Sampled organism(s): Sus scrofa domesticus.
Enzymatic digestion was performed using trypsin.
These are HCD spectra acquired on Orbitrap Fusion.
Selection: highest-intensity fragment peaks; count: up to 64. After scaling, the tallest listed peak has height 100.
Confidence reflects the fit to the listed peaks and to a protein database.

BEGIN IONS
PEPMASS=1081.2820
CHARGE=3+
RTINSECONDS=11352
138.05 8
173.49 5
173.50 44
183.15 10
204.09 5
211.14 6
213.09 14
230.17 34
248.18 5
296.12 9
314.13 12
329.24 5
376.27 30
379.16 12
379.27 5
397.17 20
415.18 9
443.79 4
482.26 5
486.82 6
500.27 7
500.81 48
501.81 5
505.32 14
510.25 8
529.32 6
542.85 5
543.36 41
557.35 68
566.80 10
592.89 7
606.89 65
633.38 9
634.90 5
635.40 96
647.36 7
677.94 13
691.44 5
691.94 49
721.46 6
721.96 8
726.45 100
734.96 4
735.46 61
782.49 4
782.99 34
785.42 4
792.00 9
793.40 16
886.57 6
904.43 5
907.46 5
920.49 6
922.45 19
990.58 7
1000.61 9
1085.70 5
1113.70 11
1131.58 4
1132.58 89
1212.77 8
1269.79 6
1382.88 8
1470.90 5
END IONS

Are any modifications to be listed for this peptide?
Yes. Present: a TMT 6/10/11-plex tag on the N-terminus, a TMT 6/10/11-plex tag on K2, carbamidomethylation on C20 and a TMT 6/10/11-plex tag on K23.

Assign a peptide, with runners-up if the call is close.
(tmt)-VK(tmt)AENIVGLSLPDTTIPIEC(cam)QEK(tmt) [confident, 99%]

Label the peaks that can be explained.
* 376.27 = y1
* 505.32 = y2
* 633.38 = y3
* 793.40 = y4
* 922.45 = y5
* 1132.58 = y7
* 566.80 = y7^2
* 329.24 = b1
* 379.27 = b3^2
* 886.57 = b4
* 443.79 = b4^2
* 1000.61 = b5
* 500.81 = b5^2
* 1113.70 = b6
* 557.35 = b6^2
* 1212.77 = b7
* 606.89 = b7^2
* 1269.79 = b8
* 635.40 = b8^2
* 1382.88 = b9
* 691.94 = b9^2
* 735.46 = b10^2
* 792.00 = b11^2
* 904.43 = y5-H2O
* 726.45 = b10-H2O^2
* 782.99 = b11-H2O^2
* 1085.70 = a6
* 183.15 = internal LP-CO
* 211.14 = internal LP
* 213.09 = internal PD
* 296.12 = internal PDT-H2O
* 314.13 = internal PDT
* 415.18 = internal PDTT
* 230.17 = cleaved tag

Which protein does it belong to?
Titin (A0A480SN35), residues 12257 to 12279 (not unique: other genes encoding it, 19).

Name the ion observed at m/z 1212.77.
The peak at m/z 1212.77 is the ion b7, which here means the first 7 residues (VKAENIV), charge 1+.